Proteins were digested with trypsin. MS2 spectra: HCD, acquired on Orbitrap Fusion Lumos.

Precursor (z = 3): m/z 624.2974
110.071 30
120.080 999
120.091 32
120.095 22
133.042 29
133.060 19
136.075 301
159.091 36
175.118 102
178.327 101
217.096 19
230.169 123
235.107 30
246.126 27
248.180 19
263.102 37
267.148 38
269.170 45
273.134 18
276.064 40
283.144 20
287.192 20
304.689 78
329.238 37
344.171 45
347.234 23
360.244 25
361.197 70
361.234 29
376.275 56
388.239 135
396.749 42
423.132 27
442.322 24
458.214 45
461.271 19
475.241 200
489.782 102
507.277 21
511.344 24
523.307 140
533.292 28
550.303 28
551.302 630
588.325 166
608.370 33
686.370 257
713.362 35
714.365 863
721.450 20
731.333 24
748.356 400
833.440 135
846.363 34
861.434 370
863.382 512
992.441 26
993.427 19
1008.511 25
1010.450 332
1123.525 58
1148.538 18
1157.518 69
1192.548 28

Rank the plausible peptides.
(+229.16)-GTYYFFDC(+57.02)LNWR [99%]

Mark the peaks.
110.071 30 none
120.080 999 F immonium
120.091 32 none
120.095 22 none
133.042 29 C(cam) immonium
133.060 19 none
136.075 301 Y immonium
159.091 36 W immonium
175.118 102 y1
178.327 101 none
217.096 19 none
230.169 123 cleaved tag
235.107 30 int. FD-CO
246.126 27 none
248.180 19 none
263.102 37 int. FD
267.148 38 none
269.170 45 none
273.134 18 none
276.064 40 int. DC(+57.02)
283.144 20 none
287.192 20 b1
304.689 78 none
329.238 37 none
344.171 45 y2-NH3
347.234 23 none
360.244 25 a2
361.197 70 y2
361.234 29 none
376.275 56 none
388.239 135 b2
396.749 42 none
423.132 27 int. FDC(+57.02)
442.322 24 none
458.214 45 y3-NH3
461.271 19 none
475.241 200 y3
489.782 102 none
507.277 21 none
511.344 24 none
523.307 140 a3
533.292 28 b3-H2O
550.303 28 none
551.302 630 b3
588.325 166 y4
608.370 33 none
686.370 257 a4
713.362 35 none
714.365 863 b4
721.450 20 none
731.333 24 y5-NH3
748.356 400 y5
833.440 135 a5
846.363 34 y6-NH3
861.434 370 b5
863.382 512 y6
992.441 26 y7-H2O
993.427 19 y7-NH3
1008.511 25 b6
1010.450 332 y7
1123.525 58 b7
1148.538 18 none
1157.518 69 y8
1192.548 28 none

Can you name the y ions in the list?
y1, y2, y3, y4, y5, y6, y7 and y8.

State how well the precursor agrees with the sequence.
From the calculated m/z, 624.2977, an error of -0.4 ppm follows.

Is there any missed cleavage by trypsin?
No missed sites.

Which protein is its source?
CCR4-NOT transcription complex subunit 2 (CNOT2, Q9NZN8), residues 497 to 508.